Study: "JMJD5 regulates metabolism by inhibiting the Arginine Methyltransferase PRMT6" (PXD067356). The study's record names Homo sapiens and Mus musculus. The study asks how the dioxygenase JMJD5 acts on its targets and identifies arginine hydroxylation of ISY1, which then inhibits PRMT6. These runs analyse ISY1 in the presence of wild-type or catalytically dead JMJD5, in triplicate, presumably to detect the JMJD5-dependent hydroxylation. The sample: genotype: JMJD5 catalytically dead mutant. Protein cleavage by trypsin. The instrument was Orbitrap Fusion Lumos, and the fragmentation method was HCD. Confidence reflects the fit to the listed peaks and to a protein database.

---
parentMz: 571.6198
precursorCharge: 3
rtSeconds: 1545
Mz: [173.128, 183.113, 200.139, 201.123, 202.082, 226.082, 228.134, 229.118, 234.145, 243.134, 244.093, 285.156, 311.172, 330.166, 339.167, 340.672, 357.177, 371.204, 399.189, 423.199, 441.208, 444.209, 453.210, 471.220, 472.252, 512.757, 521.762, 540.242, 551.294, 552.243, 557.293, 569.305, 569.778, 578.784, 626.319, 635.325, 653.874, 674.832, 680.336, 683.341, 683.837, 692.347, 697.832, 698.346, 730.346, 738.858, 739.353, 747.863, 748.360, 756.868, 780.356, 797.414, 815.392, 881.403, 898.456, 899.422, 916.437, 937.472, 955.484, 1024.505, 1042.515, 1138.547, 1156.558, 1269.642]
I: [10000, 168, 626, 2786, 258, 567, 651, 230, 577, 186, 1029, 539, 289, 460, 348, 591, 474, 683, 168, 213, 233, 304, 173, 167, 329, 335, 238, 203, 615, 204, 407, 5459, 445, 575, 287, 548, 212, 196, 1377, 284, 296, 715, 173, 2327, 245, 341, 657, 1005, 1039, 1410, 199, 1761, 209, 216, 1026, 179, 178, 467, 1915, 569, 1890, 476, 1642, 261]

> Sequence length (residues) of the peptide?
It contains 16 residues.

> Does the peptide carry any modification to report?
Modifications to report: none.

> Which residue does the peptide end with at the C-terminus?
Lysine, written K.

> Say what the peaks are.
234.145 -> y2+, 371.204 -> y3+, 472.252 -> y4+, 569.305 -> y5+, 285.156 -> y5++, 698.346 -> y6+, 797.414 -> y7+, 898.456 -> y8+, 955.484 -> y9+, 1042.515 -> y10+, 521.762 -> y10++, 1156.558 -> y11+, 578.784 -> y11++, 1269.642 -> y12+, 635.325 -> y12++, 692.347 -> y13++, 756.868 -> y14++, 201.123 -> b2+, 330.166 -> b3+, 444.209 -> b4+, 557.293 -> b5+, 815.392 -> b8+, 916.437 -> b9+, 551.294 -> y5-H2O+, 680.336 -> y6-H2O+, 340.672 -> y6-H2O++, 937.472 -> y9-H2O+, 1024.505 -> y10-H2O+, 512.757 -> y10-H2O++, 1138.547 -> y11-H2O+, 569.778 -> y11-H2O++, 626.319 -> y12-H2O++, 683.341 -> y13-H2O++, 683.837 -> y13-NH3++, 747.863 -> y14-H2O++, 748.360 -> y14-NH3++, 183.113 -> b2-H2O+, 173.128 -> a2+, 200.139 -> internal-NL-CO, 202.082 -> internal-NS, 226.082 -> internal-EN-H2O, 228.134 -> internal-NL, 229.118 -> internal-VE, 243.134 -> internal-LE, 244.093 -> internal-EN, 339.167 -> internal-LEN-H2O, 357.177 -> internal-LEN, 423.199 -> internal-PTHS, 471.220 -> internal-ENLN

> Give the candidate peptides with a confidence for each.
SLENLNSGTVEPTHSK (prob. 99%)

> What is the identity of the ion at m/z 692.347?
The ion observed at m/z 692.347 is y13++. It represents the last 13 residues (NLNSGTVEPTHSK), charge 2+.